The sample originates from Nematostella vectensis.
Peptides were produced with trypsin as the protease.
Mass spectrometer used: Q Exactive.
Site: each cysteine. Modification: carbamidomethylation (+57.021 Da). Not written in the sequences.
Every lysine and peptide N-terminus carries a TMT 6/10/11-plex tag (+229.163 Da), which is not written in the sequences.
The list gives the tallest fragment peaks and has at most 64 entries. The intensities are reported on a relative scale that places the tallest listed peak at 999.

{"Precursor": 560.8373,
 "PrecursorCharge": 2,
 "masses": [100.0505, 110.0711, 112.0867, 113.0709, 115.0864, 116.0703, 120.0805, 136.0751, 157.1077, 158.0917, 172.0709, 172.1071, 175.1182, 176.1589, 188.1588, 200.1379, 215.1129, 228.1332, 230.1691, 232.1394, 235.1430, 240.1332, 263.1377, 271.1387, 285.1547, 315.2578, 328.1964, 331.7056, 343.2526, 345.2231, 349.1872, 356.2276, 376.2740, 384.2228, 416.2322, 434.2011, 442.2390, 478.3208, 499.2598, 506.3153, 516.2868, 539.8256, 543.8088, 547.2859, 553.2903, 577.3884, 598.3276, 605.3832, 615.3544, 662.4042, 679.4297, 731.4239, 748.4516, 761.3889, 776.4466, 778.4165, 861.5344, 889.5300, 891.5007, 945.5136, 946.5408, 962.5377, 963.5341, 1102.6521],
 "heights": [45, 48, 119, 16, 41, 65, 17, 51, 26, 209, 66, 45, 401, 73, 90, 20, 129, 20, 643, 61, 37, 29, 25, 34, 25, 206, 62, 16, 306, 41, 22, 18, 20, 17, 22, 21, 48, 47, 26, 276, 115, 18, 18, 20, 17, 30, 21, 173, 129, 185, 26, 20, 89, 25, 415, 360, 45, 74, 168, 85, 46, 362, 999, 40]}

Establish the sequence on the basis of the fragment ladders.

The uncharged mass of the precursor at m/z 560.8373 (2+) is 1119.660 Da.

y ladder as read from the C-terminus, with water plus a proton (19.018) as the base:
y1 175.1182: +156.1004 = R
y2 232.1394: +57.0212 = G
y3 345.2231: +113.0837 = L/I
y5 516.2868: +171.0637 = perhaps G + N (order unknown)
y6 615.3544: +99.0676 = V
y7 778.4165: +163.0621 = Y
MH+ minus the last y ion: 342.25 = L/I with the terminal +229.16

b series read N-terminus first; origin at a proton (1.007):
b1 343.2526: +342.2453 = L/I with the terminal +229.16
b2 506.3153: +163.0627 = Y
b3 605.3832: +99.0679 = V
b4 662.4042: +57.0210 = G
b5 776.4466: +114.0424 = N
b6 889.5300: +113.0834 = L/I
Last b ion to whole peptide (MH+, less water): 213.13 = perhaps G + R, or N + V (order unknown)

The peptide assignment is LYVGNLGR, for which the calculated mass is 1119.660 Da. The masses do not tell L from I, so that choice is not read from the ladders.

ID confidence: 99%
Matched peaks: [(230.1691, "whole tag"), (776.4466, "b5"), (175.1182, "y1"), (778.4165, "y7"), (343.2526, "b1"), (506.3153, "b2"), (158.0917, "y1-NH3"), (315.2578, "a1"), (662.4042, "b4"), (605.3832, "b3"), (615.3544, "y6"), (215.1129, "y2-NH3"), (112.0867, "Imm-R-NH3"), (516.2868, "y5"), (748.4516, "a5"), (889.5300, "b6"), (172.0709, "int(GN)"), (328.1964, "y3-NH3"), (232.1394, "y2"), (136.0751, "Imm-Y"), (442.2390, "y4-NH3"), (478.3208, "a2"), (861.5344, "a6"), (345.2231, "y3"), (235.1430, "int(YV-CO)"), (271.1387, "int(VGN)"), (577.3884, "a3"), (499.2598, "y5-NH3"), (157.1077, "y1-H2O"), (761.3889, "y7-NH3"), (263.1377, "int(YV)"), (285.1547, "int(GNL)"), (434.2011, "int(YVGN)"), (598.3276, "y6-NH3"), (200.1379, "int(NL-CO)"), (228.1332, "int(NL)"), (384.2228, "int(VGNL)")]